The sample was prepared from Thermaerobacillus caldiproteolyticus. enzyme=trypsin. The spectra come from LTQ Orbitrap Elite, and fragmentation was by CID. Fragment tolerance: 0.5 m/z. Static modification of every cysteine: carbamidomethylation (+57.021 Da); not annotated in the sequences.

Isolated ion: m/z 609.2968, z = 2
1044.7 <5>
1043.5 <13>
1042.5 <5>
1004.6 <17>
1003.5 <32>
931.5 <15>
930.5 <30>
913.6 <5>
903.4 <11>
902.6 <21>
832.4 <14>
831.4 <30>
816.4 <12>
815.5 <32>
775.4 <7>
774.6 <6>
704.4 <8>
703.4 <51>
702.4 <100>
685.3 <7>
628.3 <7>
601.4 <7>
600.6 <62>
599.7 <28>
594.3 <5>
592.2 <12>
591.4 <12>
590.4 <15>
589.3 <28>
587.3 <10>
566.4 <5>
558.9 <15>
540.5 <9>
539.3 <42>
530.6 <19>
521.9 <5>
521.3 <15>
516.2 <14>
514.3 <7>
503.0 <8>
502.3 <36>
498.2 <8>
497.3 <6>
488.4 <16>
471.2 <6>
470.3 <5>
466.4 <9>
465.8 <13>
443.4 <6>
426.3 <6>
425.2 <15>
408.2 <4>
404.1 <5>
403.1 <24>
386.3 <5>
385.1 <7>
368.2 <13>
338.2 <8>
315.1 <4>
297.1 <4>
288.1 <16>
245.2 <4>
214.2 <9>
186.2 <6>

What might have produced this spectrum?
TGEDIYNHIR
Confidence in the match: 99%

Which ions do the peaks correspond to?
425.2	y3
539.3	y4
702.4	y5
815.5	y6
930.5	y7
530.6	y8^2
558.9	y9^2
288.1	b3
403.1	b4
516.2	b5
1043.5	b9
521.3	y4-18
685.3	y5-17
1042.5	y8-17
385.1	b4-18
498.2	b5-18
775.4	b7-18
465.8	y7^2 or b8^2
600.6	p-18^2
404.1	b4+i
540.5	y4+i
703.4	y5+i
816.4	y6+i
931.5	y7+i
1044.7	b9+i